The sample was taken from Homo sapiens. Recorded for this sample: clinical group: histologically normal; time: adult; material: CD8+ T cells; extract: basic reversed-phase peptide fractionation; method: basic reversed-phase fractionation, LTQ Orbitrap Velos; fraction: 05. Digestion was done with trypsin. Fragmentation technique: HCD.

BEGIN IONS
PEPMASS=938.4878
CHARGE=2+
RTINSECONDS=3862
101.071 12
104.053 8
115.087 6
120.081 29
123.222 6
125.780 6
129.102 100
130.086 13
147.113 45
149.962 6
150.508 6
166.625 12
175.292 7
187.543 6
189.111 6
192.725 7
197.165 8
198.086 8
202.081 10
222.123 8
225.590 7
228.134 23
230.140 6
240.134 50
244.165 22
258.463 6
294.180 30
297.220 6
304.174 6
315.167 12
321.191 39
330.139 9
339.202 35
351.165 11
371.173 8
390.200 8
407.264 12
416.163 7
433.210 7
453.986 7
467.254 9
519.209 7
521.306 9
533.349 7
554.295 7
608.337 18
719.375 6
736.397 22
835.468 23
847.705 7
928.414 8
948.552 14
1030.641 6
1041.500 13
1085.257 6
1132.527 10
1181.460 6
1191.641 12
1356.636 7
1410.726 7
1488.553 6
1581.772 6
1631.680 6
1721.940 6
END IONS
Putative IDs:
1) [Gln->pyro-Glu]-QKVQSMNEIVQSNLFK: 0.99
Molecular formula: C82H134N22O26S
Error: +2.7 ppm
Bonds covered: 12 of 15
Protein match: Dedicator of cytokinesis protein 2 (DOCK2, Q92608)
Location: 834-849
Organism: Homo sapiens
Observed mass: 1874.961 Da
Order taken from the database: Q1-K2, Q4-S5, N7-E8
Identified fragments:
mz,ion
147.113,y1+ +K
294.180,y2+ +F
407.264,y3+ +L
521.306,y4+ +N
608.337,y5+ +S
736.397,y6+ +Q
835.468,y7+ +V
948.552,y8+ +I
1191.641,y10+ +NE
240.134,b2+ +[Gln->pyro-Glu]-QK
339.202,b3+ +V
554.295,b5+ +QS
928.414,b8+ +MNE
1041.500,b9+ +I
129.102,y1-H2O+
130.086,y1-NH3+
719.375,y6-NH3+
222.123,b2-H2O+
321.191,b3-H2O+
202.081,internal SN
228.134,internal VQ
315.167,internal VQS
330.139,internal QSN
101.071,imm(Q)
104.053,imm(M)
120.081,imm(F)